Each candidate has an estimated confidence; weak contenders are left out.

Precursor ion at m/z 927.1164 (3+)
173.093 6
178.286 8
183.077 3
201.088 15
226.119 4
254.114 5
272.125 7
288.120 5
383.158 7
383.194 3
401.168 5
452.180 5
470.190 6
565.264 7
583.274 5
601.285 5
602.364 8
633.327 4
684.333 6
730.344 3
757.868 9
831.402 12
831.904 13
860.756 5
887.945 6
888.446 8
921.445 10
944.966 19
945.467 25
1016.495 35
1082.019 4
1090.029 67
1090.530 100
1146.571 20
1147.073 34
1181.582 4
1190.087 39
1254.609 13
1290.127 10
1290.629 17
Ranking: {"EAAESLFE[Methyl]NLFFSEDRYDLSAVGR": "highly likely"}
Mods: methylation on E8
Calculated monoisotopic mass: 2778.3137 Da
Precursor mass error: +4.9 ppm
Organism: Escherichia coli
Annotated peaks:
mz,ion
173.09,a2
183.08,b2-H2O
201.09,b2
254.11,b3-H2O
272.13,b3
288.12,int(AES)
383.16,b4-H2O
401.17,b4
470.19,b5-H2O
583.27,b6-H2O
601.29,b6
602.36,y6
684.33,y12(2+)
730.34,b7-H2O
757.87,y13(2+)
831.40,y14(2+)
831.90,y14(2+)+i
887.95,y15(2+)
888.45,y15(2+)+i
921.45,precursor-NH3(3+)
944.97,y16(2+)
945.47,y16(2+)+i
1016.50,y17(2+)
1090.03,y18(2+)
1090.53,y18(2+)+i
1146.57,y19(2+)
1147.07,y19(2+)+i
1181.58,y20-NH3(2+)
1190.09,y20(2+)
1254.61,y21(2+)
1290.13,y22(2+)
1290.63,y22(2+)+i

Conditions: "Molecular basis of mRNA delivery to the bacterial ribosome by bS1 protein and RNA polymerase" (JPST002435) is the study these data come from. The sample was sourced from Escherichia coli. Sample details: fraction: peptide SEC fraction 6. Proteolysis was carried out with trypsin. Instrument = Orbitrap Fusion Lumos; fragmentation = HCD.